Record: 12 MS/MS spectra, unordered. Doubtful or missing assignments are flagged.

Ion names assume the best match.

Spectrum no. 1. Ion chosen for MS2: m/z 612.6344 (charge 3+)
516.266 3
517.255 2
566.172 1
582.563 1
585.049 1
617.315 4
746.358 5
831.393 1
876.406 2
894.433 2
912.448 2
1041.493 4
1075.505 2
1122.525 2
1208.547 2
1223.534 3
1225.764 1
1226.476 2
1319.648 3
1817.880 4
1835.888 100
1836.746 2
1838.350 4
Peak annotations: y4 at 516.266, y5 at 617.315, y6 at 746.358, y8 at 1075.505, y10 at 1319.648, b4 at 517.255, b7 at 876.406, b13++ at 831.393, prec at 1835.888
Suggested sequence: RC(+57.02)TVPFDK(+86.04)ETGFHR, probability 0.40

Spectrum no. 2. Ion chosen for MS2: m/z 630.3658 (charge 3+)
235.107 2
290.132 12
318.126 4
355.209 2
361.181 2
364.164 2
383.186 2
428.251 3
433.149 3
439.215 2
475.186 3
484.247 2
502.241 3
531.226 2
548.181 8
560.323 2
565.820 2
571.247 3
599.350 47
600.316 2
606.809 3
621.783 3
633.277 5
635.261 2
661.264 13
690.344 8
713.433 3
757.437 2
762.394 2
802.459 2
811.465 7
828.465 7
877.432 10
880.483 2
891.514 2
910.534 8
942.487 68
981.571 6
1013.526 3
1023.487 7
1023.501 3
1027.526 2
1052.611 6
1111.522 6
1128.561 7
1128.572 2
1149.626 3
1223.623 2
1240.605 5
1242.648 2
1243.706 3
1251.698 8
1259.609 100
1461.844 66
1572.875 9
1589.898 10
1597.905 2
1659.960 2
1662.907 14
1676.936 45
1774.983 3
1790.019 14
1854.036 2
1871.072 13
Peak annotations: y3 at 355.209, y4 at 484.247, y6 at 811.465, y7 at 910.534, y8 at 981.571, y9 at 1052.611, y11 at 1251.698, y13 at 1461.844, y14 at 1589.898, y15 at 1676.936, y16 at 1790.019, b4 at 428.251, y14-NH3 at 1572.875
Suggested sequence: VLSQPLAQAAVK(+86.04)LEHAK, probability 0.90
Modifications: hydroxyisobutyrylation on K12; Calculated monoisotopic mass: 1888.0782 Da; Matched intensity: 31%; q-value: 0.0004; From protein: Dolichyl-diphosphooligosaccharide--protein glycosyltransferase subunit 2 (Rpn2, Q9DBG6); Residues: 295-311; Order not fixed by the main ion series: P5-L6, A7-Q8, K12-L13, H15-K17

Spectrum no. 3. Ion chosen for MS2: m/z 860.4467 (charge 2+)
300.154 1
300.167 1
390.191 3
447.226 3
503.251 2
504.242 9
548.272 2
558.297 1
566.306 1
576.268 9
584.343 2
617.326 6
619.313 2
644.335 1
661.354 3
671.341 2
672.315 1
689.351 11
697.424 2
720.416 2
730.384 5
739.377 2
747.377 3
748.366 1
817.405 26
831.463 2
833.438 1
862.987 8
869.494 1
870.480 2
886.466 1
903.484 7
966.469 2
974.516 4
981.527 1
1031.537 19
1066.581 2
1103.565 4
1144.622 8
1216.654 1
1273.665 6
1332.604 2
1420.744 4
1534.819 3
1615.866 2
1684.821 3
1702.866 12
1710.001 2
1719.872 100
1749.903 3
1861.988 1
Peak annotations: y4 at 504.242, y5 at 617.326, y7 at 817.405, y8 at 1031.537, y9 at 1144.622, y10 at 1273.665, y11 at 1420.744, b3 at 300.154, b4 at 447.226, b5 at 576.268, b6 at 689.351, b7 at 903.484, b8 at 974.516, b9 at 1103.565, b10 at 1216.654, b6-H2O at 671.341, b7-NH3 at 886.466, a5 at 548.272, a6 at 661.354, prec at 1719.872
Suggested sequence: GEIFELK(+86.04)AELNNEK, probability 0.90
Modifications: hydroxyisobutyrylation on K7; Calculated monoisotopic mass: 1718.8727 Da; Matched intensity: 75%; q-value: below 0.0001; From protein: AP-2 complex subunit beta (Ap2b1, Q9DBG3); Residues: 13-26; Order not fixed by the main ion series: G1-I3, N11-K14

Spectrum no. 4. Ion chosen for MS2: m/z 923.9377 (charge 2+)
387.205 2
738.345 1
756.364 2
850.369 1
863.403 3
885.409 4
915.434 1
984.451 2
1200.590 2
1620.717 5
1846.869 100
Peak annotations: y6 at 756.364, y7 at 885.409, y12 at 1620.717, b3 at 387.205, b6 at 863.403, y6-H2O at 738.345, prec-NH3++ at 915.434, prec at 1846.869
Suggested sequence: LIC(+57.02)EM(+15.99)K(+72.02)VEEQHTNK, probability 0.40

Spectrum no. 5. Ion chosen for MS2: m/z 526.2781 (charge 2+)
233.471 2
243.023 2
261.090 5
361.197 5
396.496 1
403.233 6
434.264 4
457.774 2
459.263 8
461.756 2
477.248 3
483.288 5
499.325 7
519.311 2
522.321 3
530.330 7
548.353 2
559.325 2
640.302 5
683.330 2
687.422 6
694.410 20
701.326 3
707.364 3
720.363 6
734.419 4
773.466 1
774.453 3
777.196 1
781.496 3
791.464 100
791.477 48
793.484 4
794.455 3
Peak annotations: y5 at 694.410, y6 at 791.464, y7++ at 461.756, b2 at 261.090, y6-H2O at 773.466, y6-NH3 at 774.453, b5-H2O at 701.326, internal PFK(+86.04) at 459.263
Suggested sequence: EMPFK(+86.04)VSK, probability 0.35

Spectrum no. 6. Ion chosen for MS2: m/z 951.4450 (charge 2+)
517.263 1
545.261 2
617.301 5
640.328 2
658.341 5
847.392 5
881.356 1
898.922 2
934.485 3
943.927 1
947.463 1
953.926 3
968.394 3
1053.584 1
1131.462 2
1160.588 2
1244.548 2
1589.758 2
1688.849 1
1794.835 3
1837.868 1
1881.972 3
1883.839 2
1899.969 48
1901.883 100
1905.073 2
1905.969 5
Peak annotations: y7 at 881.356, y8 at 968.394, y9 at 1131.462, y10 at 1244.548, b5 at 545.261, b6 at 658.341, b8 at 934.485, b6-H2O at 640.328, a5 at 517.263, prec at 1901.883
Suggested sequence: TGDGK(+86.04)ILYSQC(+57.02)GDVM(+15.99)R, probability 0.30

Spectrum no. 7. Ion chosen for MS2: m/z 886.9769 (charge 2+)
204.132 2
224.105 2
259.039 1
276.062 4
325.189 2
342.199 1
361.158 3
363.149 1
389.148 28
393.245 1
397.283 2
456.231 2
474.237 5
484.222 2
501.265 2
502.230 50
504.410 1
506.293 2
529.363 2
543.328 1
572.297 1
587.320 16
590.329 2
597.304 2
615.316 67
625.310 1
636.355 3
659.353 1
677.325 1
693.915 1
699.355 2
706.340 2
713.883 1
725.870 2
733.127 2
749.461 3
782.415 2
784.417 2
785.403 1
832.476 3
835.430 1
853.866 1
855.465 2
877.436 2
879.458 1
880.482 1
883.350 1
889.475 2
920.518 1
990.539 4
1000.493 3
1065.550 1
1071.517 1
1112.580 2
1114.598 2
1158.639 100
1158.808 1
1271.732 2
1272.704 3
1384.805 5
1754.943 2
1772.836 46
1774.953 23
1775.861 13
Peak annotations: y6 at 832.476, y8 at 990.539, y10 at 1158.639, y11 at 1271.732, y11++ at 636.355, y12 at 1384.805, y13++ at 749.461, b2 at 276.062, b3 at 389.148, b4 at 502.230, b5 at 615.316, b4-H2O at 484.222, b5-H2O at 597.304, a3 at 361.158, a4 at 474.237, a5 at 587.320, internal DIL at 342.199
Suggested sequence: C(+57.02)DILIPAASEKQLTK(+86.04), probability 0.20 / C(+57.02)DILIPAASEK(+86.04)QLTK, probability 0.20
Localization is not certain.

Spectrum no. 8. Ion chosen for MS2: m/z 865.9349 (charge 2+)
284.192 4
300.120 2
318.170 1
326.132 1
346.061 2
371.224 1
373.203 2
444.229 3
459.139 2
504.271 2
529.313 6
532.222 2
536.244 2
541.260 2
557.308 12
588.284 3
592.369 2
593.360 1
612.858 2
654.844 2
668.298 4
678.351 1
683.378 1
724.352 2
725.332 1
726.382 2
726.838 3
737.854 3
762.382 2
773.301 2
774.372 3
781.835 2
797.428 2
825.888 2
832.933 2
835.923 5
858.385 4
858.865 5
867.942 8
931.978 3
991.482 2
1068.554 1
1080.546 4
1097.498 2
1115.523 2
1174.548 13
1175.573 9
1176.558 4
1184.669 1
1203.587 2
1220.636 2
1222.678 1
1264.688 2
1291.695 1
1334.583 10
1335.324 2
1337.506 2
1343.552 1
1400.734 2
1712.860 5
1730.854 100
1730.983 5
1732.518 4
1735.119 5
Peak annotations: y3 at 504.271, y9 at 1174.548, y10 at 1334.583, y11++ at 724.352, b3 at 284.192, b5 at 557.308, a5 at 529.313, prec at 1730.854
Suggested sequence: AIVIC(+57.02)PTDEDLK(+86.04)DR, probability 0.40

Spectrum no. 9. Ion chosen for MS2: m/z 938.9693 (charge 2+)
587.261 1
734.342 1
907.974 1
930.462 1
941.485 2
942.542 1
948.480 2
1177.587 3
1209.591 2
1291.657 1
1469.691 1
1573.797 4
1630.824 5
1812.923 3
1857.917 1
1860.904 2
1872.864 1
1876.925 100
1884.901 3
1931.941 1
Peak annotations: y6 at 734.342, y7 at 948.480, y9 at 1177.587, y12 at 1573.797, y13 at 1630.824, b5 at 587.261, prec-NH3++ at 930.462, prec at 1876.925
Suggested sequence: M(+15.99)VGPWIQTK(+86.04)MEEIGR, probability 0.40

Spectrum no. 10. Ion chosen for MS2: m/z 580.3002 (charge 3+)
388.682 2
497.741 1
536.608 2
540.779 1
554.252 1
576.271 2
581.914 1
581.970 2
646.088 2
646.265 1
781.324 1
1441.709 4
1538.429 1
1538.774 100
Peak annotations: none
Suggested sequence: no reliable match

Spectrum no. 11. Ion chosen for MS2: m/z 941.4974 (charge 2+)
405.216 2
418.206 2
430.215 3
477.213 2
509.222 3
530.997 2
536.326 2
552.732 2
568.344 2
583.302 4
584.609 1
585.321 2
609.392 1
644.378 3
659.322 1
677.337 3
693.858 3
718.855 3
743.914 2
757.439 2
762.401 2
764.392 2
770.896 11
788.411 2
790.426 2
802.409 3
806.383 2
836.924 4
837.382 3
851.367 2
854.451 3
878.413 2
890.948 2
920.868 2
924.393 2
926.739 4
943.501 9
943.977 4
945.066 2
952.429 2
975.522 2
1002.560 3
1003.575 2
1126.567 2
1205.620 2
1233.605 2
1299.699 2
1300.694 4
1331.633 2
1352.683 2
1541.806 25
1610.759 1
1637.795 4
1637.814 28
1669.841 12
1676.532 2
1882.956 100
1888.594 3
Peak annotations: y4 at 418.206, y6 at 644.378, y8 at 788.411, y9 at 1002.560, y12 at 1299.699, y13++ at 693.858, y15++ at 770.896, y16 at 1669.841, b6 at 583.302, b17++ at 854.451, y15-NH3++ at 762.401
Suggested sequence: LVEPGSPAEK(+86.04)SGLLAGDR, probability 0.90
Modifications: hydroxyisobutyrylation on K10; Calculated monoisotopic mass: 1880.9844 Da; Matched intensity: 15%; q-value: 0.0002; Order not fixed by the main ion series: L1-V2, P4-G5, P7-E9, S11-G12, A15-D17

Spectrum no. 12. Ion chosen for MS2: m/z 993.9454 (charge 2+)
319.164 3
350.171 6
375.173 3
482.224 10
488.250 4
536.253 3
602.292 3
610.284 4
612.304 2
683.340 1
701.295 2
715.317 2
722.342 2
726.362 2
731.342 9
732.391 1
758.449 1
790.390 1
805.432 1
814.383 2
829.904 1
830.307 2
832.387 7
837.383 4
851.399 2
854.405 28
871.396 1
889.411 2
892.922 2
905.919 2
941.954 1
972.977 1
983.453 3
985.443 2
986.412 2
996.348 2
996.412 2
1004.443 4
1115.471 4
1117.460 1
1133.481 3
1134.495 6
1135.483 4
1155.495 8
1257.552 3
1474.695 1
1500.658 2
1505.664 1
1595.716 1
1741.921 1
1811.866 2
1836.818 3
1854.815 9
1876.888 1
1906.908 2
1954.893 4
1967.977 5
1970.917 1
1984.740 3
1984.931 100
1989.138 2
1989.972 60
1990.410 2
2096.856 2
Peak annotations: y2 at 319.164, y3 at 482.224, y4 at 610.284, y6 at 854.405, y7 at 983.453, y9 at 1155.495, b3 at 375.173, b4 at 488.250, b5 at 602.292, b6 at 731.342, b7 at 832.387, b8 at 889.411, b9 at 1004.443, b10 at 1133.481, b13 at 1505.664, b15 at 1854.815, y6-NH3 at 837.383, b7-H2O at 814.383, b8-H2O at 871.396, b9-H2O at 986.412, b10-H2O at 1115.471, b15-H2O at 1836.818, prec-NH3++ at 985.443, internal PFQY at 536.253
Suggested sequence: TC(+57.02)LLNETGDEPFQYK(+58.01)N, probability 0.75

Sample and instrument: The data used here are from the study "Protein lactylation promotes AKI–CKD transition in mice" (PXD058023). The sample was taken from Mus musculus. Digestion was done with trypsin. Data acquired on timsTOF Pro. Charge deconvolution was applied to those fragments whose charge was readable.